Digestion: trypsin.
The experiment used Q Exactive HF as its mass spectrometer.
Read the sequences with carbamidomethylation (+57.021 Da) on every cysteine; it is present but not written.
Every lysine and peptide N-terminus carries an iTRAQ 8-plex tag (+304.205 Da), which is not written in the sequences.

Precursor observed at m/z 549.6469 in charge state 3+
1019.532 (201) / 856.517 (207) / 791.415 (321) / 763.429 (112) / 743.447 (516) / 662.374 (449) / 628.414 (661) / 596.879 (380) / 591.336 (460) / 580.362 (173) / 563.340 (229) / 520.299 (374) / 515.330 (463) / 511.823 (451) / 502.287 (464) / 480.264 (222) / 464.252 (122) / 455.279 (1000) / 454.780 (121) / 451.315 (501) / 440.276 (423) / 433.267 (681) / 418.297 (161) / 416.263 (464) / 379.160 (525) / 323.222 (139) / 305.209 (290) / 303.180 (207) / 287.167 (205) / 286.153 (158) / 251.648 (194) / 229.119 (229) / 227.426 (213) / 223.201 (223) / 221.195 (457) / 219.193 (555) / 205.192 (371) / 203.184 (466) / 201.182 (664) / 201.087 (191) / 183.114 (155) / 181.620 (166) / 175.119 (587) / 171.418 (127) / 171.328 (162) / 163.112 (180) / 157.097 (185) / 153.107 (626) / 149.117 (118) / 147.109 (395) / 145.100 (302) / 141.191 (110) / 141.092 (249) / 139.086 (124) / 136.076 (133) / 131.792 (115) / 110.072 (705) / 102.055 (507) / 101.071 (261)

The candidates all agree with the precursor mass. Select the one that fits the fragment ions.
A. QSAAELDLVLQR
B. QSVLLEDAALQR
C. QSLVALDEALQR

A, sequence QSAAELDLVLQR. The counts of b and y ions that match are 13 for A, 5 for B and 5 for C.

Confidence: secure, 99%
Annotation: 101.071 imm(Q); 102.055 imm(E); 175.119 y1; 286.153 y2-NH3; 303.180 y2; 416.263 y3; 433.267 b1; 502.287 b2-H2O; 515.330 y4; 520.299 b2; 563.340 a3; 591.336 b3; 628.414 y5; 662.374 b4; 743.447 y6; 763.429 a5; 791.415 b5; 856.517 y7; 1019.532 b7